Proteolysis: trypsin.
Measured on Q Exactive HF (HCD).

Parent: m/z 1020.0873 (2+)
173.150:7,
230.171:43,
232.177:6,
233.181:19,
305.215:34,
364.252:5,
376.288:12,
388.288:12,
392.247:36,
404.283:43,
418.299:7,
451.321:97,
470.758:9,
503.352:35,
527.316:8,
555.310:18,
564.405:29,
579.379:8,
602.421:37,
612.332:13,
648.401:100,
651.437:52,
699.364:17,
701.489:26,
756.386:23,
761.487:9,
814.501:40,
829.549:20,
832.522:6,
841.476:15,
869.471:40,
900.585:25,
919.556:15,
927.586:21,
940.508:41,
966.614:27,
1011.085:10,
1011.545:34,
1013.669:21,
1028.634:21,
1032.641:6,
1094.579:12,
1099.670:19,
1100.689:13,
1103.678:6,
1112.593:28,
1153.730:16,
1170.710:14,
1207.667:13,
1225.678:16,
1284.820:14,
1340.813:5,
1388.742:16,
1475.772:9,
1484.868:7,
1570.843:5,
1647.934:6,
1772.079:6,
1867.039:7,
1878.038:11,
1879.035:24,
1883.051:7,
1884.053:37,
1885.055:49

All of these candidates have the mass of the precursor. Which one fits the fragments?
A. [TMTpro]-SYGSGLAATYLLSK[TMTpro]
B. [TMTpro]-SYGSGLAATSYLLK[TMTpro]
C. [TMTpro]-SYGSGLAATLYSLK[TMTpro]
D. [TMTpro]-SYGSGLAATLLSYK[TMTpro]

(C)
Ion types: b and y; matched: 19 for A, 19 for B, 23 for C and 19 for D.

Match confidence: 99%
Ions assigned: whole tag 305.215 | a(1) 364.252 | b(1) 392.247 | y(1) 451.321 | a(2) 527.316 | b(2) 555.310 | y(2) 564.405 | b(3) 612.332 | y(3) 651.437 | b(4) 699.364 | b(5) 756.386 | y(4) 814.501 | a(6) 841.476 | b(6) 869.471 | y(5) 927.586 | b(7) 940.508 | precursor-18(2+) 1011.085 | b(8) 1011.545 | y(6) 1028.634 | b(9)-18 1094.579 | y(7) 1099.670 | b(9) 1112.593 | y(8) 1170.710 | b(10)-18 1207.667 | b(10) 1225.678 | y(10) 1340.813 | b(11) 1388.742 | b(12) 1475.772 | y(12) 1484.868 | b(13)-18 1570.843 | y(13) 1647.934